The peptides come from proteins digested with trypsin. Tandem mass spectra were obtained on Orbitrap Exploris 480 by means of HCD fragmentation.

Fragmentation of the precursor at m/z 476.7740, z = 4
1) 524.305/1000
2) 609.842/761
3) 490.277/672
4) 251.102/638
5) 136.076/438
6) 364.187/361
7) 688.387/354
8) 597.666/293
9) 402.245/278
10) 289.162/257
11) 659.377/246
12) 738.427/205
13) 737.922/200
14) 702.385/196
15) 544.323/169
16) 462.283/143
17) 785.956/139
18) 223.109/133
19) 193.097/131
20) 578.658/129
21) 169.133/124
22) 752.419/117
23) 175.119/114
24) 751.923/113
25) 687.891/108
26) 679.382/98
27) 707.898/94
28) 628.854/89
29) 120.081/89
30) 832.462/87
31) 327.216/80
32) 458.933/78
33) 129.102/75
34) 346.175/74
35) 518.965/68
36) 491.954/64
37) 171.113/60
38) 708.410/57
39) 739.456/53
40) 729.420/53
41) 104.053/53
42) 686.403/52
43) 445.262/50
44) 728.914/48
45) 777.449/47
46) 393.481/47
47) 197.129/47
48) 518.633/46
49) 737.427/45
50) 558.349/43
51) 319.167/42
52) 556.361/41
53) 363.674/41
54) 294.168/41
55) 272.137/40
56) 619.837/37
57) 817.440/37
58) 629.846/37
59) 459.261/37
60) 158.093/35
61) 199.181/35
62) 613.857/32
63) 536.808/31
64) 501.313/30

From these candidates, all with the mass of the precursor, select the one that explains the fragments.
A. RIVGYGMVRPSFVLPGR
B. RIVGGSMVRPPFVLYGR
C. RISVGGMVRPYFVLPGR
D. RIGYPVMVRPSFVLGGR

D - RIGYPVMVRPSFVLGGR.

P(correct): 99%
Matched peaks: 175.119 (y1), 289.162 (y3), 402.245 (y4), 501.313 (y5), 832.462 (y8), 544.323 (y10^2+), 609.842 (y11^2+), 659.377 (y12^2+), 707.898 (y13^2+), 327.216 (b3), 490.277 (b4), 294.168 (b5^2+), 686.403 (b6), 817.440 (b7), 536.808 (b9^2+), 628.854 (b11^2+), 702.385 (b12^2+), 751.923 (b13^2+), 158.093 (y1-17), 272.137 (y3-17), 462.283 (a4), 169.133 (internal PV-28), 171.113 (internal IG), 197.129 (internal PV), 104.053 (imm(M)), 120.081 (imm(F)), 136.076 (imm(Y)), 752.419 (b13^2+ isotope)